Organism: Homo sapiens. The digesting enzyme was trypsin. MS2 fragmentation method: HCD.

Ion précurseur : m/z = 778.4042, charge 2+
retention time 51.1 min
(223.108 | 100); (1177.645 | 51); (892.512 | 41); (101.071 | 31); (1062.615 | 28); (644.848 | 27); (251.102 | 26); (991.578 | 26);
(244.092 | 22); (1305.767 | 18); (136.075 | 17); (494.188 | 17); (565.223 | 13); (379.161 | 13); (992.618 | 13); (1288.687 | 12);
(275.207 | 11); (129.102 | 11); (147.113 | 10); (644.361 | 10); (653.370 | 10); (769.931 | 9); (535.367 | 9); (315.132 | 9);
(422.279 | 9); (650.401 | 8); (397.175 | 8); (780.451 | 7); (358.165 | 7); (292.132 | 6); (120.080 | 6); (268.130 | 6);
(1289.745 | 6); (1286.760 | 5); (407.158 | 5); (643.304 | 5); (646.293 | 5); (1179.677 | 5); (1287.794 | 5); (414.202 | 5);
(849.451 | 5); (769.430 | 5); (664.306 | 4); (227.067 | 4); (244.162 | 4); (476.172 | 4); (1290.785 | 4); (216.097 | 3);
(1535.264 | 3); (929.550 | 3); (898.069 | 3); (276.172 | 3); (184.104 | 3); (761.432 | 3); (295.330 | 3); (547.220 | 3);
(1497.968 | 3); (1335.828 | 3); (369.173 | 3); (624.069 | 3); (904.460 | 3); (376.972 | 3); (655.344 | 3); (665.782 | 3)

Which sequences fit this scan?
SYQDAVLEDIFKK
Estimated probability: 99%
Also possible: none found

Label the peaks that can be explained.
{"immonium Q": 101.071, "immonium F": 120.080, "y1-H2O": 129.102, "immonium Y": 136.075, "y1": 147.113, "internal-QD-CO": 216.097, "a2": 223.108, "internal-QD": 244.092, "b2": 251.102, "y2": 275.207, "internal-FK": 276.172, "internal-QDA": 315.132, "b3": 379.161, "internal-YQD": 407.158, "y3": 422.279, "b4-H2O": 476.172, "b4": 494.188, "y4": 535.367, "b5-H2O": 547.220, "b5": 565.223, "y11-NH3^2": 644.848, "y7": 892.512, "y8": 991.578, "y9": 1062.615, "y10": 1177.645, "y11-NH3": 1288.687}

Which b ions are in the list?
b2, b3, b4 and b5.

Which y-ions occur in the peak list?
y1, y2, y3, y4, y7, y8, y9 and y10.